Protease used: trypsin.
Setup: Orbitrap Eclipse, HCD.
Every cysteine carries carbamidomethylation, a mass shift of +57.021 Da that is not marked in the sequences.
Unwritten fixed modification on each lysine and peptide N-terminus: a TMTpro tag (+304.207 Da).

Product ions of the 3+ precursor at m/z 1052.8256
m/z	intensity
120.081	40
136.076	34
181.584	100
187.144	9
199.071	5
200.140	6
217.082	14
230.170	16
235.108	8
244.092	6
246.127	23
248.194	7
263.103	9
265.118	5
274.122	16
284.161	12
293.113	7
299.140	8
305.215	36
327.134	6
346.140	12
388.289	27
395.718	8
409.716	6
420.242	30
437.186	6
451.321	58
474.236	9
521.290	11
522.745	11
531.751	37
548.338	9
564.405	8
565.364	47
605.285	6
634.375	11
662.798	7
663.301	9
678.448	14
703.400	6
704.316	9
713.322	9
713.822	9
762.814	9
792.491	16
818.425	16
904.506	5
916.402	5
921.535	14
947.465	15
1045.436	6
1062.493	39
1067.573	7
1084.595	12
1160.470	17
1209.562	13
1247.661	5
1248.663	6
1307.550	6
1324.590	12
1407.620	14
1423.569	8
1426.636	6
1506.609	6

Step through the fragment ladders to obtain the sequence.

Precursor m/z = 1052.8256, charge = 3+, neutral mass = 3155.455 Da.

Starting from water plus a proton (19.018), the y series reads from the C-terminus:
y1 451.321: +432.303 = K(+304.21)
y2 565.364: +114.043 = N
y3 678.448: +113.084 = L/I
y4 792.491: +114.043 = N
y5 921.535: +129.044 = E
y6 1084.595: +163.060 = Y
y7 1247.661: +163.066 = Y
Mass difference, last y ion to MH+: 1908.80 = a gap (residues unknown)

b ions: N-terminus first, starting mass one proton (1.007):
b1 420.242: +419.235 = D with the terminal +304.21
b2 521.290: +101.048 = T
b3 634.375: +113.085 = L/I
b(n) 916.402: +282.027 = a gap (residues unknown)
b(n) 1045.436: +129.034 = E
b(n) 1160.470: +115.034 = D
b(n) 1307.550: +147.080 = F

The complement of y 1247.661 lies 602.26 from b 1307.550: a gap (residues unknown)

Together the steps give DTL[282.027]EDF[602.26]YYENLNK, with each open stretch written as its mass. Each L may be isoleucine.

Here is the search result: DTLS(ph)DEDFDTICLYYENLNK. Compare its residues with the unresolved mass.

282.027 Da is S(ph)D, whose residues add up to 282.025.
602.26 Da is DTIC(cam)L, whose residues add up to 602.273.
Calculated mass 3155.454 Da; observed 3155.455 Da.

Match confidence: 0.99
Peak assignments:
- y1, 451.321
- y2, 565.364
- imm(F), 120.081
- b7-H3PO4, 1062.493
- intact tag, 305.215
- imm(Y), 136.076
- b1, 420.242
- IC-CO internal, 246.127
- b7, 1160.470
- y4, 792.491
- b5-H3PO4, 818.425
- IC internal, 274.122
- b6-H3PO4, 947.465
- DT internal, 217.082
- y3, 678.448
- y5, 921.535
- b8-H3PO4, 1209.562
- y6, 1084.595
- b9-H3PO4, 1324.590
- b3, 634.375
- b2, 521.290
- DF internal, 263.103
- y2-NH3, 548.338
- DF-CO internal, 235.108
- YY-CO internal, 299.140
- YE internal, 293.113
- y6-NH3, 1067.573
- CLY internal, 437.186
- EN internal, 244.092
- b4-H3PO4, 703.400
- y7 iso1, 1248.663
- YY internal, 327.134
- b6, 1045.436
- b8, 1307.550
- y7, 1247.661
- DT-H2O internal, 199.071
- YE-CO internal, 265.118
- b5, 916.402
- y5-NH3, 904.506